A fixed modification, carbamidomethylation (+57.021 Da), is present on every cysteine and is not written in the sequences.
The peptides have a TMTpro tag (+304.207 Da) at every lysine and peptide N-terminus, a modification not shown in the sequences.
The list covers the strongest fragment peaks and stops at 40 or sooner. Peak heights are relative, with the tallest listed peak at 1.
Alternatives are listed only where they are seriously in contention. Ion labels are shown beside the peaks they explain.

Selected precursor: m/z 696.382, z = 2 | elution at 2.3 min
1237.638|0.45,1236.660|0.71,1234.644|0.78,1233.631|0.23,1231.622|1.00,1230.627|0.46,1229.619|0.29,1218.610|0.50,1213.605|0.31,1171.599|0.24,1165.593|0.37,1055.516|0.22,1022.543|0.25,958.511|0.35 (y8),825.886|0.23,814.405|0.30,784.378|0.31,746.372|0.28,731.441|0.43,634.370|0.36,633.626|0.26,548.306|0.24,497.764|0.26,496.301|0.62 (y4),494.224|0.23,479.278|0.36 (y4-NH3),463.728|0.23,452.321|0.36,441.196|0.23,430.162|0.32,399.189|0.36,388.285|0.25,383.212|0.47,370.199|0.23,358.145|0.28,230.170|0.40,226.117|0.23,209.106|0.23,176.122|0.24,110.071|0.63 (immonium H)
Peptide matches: {"EGIYEAHIR": 0.90}
Modified residues: only the fixed ones
Intensity explained: 13%
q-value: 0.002
From protein: H(+)/Cl(-) exchange transporter 3 (CLCN3, P51790)
Taxon: Homo sapiens
Measured neutral mass: 1390.749 Da
Order not fixed by the main ion series: G2-E5, A6-R9

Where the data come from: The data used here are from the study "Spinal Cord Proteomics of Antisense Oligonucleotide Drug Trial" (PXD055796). Derived from Homo sapiens. Experimental condition: run type: fraction series; material: spinal cord tissue; extract: high-pH reversed-phase peptide fraction; fraction: 54. Enzymatic digestion was performed using trypsin. The instrument in this experiment was Orbitrap Astral; ions were fragmented by HCD.